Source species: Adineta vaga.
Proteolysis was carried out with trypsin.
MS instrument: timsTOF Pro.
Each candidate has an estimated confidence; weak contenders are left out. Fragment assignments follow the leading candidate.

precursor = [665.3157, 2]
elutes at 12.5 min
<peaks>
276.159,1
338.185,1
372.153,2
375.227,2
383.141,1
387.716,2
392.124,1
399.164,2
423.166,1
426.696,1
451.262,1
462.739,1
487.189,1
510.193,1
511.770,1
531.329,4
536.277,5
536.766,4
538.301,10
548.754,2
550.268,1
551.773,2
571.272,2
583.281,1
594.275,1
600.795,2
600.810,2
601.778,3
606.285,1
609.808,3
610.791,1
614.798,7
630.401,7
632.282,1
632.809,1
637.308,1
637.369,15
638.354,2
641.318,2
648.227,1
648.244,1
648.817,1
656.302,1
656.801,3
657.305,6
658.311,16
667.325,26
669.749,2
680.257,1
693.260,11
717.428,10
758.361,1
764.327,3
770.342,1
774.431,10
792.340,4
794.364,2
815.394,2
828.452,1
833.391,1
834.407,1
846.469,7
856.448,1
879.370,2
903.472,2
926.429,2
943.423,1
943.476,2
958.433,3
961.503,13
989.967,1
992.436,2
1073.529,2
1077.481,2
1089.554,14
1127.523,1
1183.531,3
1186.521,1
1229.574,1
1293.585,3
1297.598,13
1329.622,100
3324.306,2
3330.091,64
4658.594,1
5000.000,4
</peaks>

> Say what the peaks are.
338.185 = y2, 451.262 = y3, 538.301 = y4, 637.369 = y5, 774.431 = y6, 387.716 = y6(2+), 903.472 = y7, 609.808 = y10(2+), 693.260 = b6, 792.340 = b7, 879.370 = b8, 992.436 = b9, 600.795 = y10-18(2+), 656.302 = p-18(2+), 656.801 = p-17(2+), 1329.622 = p

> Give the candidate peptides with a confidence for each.
[-17.0265]-QNNSEHVSLYR
ID confidence: 99%

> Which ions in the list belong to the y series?
y2, y3, y4, y5, y6, y7 and y10.